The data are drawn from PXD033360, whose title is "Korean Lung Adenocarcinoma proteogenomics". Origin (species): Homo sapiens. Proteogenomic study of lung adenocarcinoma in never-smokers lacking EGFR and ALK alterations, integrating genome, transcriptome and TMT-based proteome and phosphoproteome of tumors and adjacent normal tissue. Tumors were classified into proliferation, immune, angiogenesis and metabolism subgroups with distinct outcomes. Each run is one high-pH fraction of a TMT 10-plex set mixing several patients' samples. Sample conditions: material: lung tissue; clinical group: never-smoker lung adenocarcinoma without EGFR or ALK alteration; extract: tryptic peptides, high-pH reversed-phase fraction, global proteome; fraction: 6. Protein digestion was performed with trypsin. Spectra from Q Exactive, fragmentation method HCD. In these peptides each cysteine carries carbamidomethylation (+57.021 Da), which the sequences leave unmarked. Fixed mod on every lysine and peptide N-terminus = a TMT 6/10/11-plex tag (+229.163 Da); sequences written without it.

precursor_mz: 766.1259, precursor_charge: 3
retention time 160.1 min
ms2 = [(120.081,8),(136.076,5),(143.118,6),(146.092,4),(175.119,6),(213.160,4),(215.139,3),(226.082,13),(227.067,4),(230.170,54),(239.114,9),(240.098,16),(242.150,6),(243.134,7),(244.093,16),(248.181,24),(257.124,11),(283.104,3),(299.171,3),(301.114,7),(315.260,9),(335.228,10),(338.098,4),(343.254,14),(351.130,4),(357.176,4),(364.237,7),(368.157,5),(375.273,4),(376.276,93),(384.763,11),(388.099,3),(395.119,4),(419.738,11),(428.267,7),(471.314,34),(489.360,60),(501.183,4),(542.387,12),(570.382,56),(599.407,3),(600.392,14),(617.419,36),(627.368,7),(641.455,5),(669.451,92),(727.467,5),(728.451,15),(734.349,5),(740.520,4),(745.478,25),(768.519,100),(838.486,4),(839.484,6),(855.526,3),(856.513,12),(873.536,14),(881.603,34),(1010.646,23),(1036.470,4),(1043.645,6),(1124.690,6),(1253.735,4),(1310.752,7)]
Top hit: IQVVVLENEGLQQQLK
Conf.: 99%
Runners-up: none found
Modifications: only the fixed ones
Molecular formula: C97[13C]8H180N24[15N]2O30
Calculated monoisotopic mass: 2295.3568 Da
Precursor error: -0.4 ppm
Bonds covered: 15 of 15
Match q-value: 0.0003
Residues the ladder does not order: none
What each peak is:
b5 768.519
y1 376.276
b4 669.451
y2 489.360
b3 570.382
tag ion 230.170
y3 617.419
b6 881.603
b2 471.314
y4 745.478
b7 1010.646
int EN 244.093
y4-NH3 728.451
b1 343.254
y3-NH3 600.392
y5 873.536
int EN-H2O 226.082
y5-NH3 856.513
a3 542.387
int QQ 257.124
a1 315.260
int NEG 301.114
b10 1310.752
int LE 243.134
b8 1124.690
y7 1043.645
int LQ 242.150
a4 641.455
y4-H2O 727.467
a5 740.520
int VL 213.160
b9 1253.735
int LEN 357.176
int NEG-H2O 283.104
y3-H2O 599.407
int GLQ 299.171
int LE-CO 215.139